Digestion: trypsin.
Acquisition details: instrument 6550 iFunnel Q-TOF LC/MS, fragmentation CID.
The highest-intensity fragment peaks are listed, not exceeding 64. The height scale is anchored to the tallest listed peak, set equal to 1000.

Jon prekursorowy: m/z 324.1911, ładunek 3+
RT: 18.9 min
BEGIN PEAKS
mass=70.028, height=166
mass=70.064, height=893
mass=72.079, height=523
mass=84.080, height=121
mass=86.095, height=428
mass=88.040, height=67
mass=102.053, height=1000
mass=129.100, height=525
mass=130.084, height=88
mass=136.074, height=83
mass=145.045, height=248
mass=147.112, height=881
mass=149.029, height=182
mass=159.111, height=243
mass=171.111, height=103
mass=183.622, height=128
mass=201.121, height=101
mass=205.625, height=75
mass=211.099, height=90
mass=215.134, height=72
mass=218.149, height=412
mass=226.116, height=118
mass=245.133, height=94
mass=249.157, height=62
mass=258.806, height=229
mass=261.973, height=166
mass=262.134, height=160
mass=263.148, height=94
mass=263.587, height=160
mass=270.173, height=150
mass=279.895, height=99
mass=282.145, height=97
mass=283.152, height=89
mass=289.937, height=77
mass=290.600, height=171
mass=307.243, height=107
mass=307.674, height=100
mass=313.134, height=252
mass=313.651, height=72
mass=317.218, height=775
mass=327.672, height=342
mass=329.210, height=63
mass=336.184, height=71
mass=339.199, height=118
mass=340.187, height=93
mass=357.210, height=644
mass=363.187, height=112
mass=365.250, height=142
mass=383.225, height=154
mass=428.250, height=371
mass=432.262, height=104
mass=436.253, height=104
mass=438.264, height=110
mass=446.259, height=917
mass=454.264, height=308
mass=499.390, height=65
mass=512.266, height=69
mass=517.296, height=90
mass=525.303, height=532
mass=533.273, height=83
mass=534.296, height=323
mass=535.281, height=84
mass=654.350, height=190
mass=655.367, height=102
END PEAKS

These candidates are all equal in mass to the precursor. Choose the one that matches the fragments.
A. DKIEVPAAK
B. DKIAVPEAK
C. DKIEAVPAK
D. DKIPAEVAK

D. How many b and y ions match? 4 for A, 5 for B, 4 for C and 12 for D.

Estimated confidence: 0.99
Annotation: y4 at 446.26; imm P at 70.06; y1 at 147.11; y3 at 317.22; b3 at 357.21; b5 at 525.30; y1-H2O at 129.10; imm V at 72.08; imm L/I at 86.10; y2 at 218.15; y4-H2O at 428.25; b6^2 at 327.67; b4 at 454.26; y3^2 at 159.11; b6 at 654.35; imm K-NH3 at 84.08; b2-H2O at 226.12; b3-H2O at 339.20; b4-H2O at 436.25; internal-VA at 171.11; y2-NH3 at 201.12; y6^2 at 307.67; b3-NH3 at 340.19; y5 at 517.30; y1-NH3 at 130.08; a1 at 88.04